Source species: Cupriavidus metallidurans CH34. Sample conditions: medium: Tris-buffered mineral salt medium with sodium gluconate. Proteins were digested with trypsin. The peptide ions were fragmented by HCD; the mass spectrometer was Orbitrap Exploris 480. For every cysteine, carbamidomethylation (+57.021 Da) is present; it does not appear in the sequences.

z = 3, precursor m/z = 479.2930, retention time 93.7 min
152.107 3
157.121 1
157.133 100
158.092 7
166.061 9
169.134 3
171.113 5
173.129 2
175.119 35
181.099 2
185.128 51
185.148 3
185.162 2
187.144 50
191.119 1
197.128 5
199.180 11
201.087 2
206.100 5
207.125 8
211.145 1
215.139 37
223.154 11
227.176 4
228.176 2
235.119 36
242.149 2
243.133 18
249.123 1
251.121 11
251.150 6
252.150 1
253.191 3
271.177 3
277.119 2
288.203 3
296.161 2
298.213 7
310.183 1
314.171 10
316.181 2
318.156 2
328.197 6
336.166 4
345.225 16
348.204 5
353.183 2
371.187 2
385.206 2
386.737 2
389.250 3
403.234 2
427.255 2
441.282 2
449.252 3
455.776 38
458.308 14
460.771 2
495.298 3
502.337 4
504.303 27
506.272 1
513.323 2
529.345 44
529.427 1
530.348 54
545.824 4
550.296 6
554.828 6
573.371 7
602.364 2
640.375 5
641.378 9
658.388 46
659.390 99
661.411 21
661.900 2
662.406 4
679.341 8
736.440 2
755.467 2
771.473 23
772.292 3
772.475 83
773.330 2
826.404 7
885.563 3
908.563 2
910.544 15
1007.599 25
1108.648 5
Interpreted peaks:
mz,ion
175.119,y1
288.203,y2
389.250,y3
502.337,y4
573.371,y5
910.544,y8
455.776,y8^2
1007.599,y9
504.303,y9^2
1108.648,y10
554.828,y10^2
215.139,b2
158.092,y1-NH3
271.177,y2-NH3
495.298,y9-H2O^2
545.824,y10-H2O^2
602.364,y11-H2O^2
197.128,b2-H2O
187.144,a2
318.156,internal-TPH-H2O
336.166,internal-TPH
348.204,internal-PHI
449.252,internal-ITPH
506.272,internal-PHISA
Putative peptide: ITITPHISALTLR
ID confidence: 99%
Competing matches: none found
Monoisotopic mass: 1434.8558 Da
Source protein: 2-ketoacid reductase (ycdW, Q1LS72)
Protein positions: 271-283
Protein's organism: Cupriavidus metallidurans
Order not fixed by the main ion series: I1-T2, H6-S8
Further peaks fit a co-eluting peptide: ALIEALGLR, 2+, precursor 478.30. Ions: b2 185.128, b3 298.213, y3 345.225, b4 427.255, y4 458.308, y5 529.345, y6 658.388, y7 771.473